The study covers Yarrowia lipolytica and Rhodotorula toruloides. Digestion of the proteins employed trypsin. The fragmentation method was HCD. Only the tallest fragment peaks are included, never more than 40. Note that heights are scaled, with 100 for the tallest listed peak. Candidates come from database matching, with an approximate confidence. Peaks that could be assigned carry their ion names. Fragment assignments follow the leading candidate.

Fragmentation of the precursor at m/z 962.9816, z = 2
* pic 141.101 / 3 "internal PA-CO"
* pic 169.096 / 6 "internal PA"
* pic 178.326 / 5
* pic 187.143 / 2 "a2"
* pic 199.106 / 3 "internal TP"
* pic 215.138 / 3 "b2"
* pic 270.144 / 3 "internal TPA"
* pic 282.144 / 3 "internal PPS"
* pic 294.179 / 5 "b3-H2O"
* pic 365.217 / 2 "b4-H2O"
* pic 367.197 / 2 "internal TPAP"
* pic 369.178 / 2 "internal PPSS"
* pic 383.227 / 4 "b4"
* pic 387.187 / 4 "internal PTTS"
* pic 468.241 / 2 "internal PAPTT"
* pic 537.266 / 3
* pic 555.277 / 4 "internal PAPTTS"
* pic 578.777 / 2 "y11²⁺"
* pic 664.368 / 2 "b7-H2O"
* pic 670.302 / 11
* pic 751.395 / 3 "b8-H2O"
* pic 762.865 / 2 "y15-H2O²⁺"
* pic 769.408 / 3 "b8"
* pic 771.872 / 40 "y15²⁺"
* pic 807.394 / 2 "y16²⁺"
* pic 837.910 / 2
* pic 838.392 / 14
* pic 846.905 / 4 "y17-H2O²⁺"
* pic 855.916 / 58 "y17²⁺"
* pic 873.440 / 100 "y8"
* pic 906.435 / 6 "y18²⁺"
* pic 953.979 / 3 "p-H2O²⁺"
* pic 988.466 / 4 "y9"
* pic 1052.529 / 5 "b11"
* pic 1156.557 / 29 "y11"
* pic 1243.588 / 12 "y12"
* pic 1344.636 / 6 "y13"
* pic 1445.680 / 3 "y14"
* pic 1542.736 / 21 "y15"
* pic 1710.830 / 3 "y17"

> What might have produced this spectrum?
LTPAPTTSPADPPSSQTTR (0.99)

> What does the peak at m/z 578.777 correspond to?
The signal at m/z 578.777 corresponds to y11²⁺, namely the last 11 residues (PADPPSSQTTR), charge 2+.

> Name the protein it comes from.
Transport protein Avl9-domain containing protein (FGENESH: predicted gene_6.254, A0A0K3CJU6, Rhodotorula toruloides), residues 851 to 869.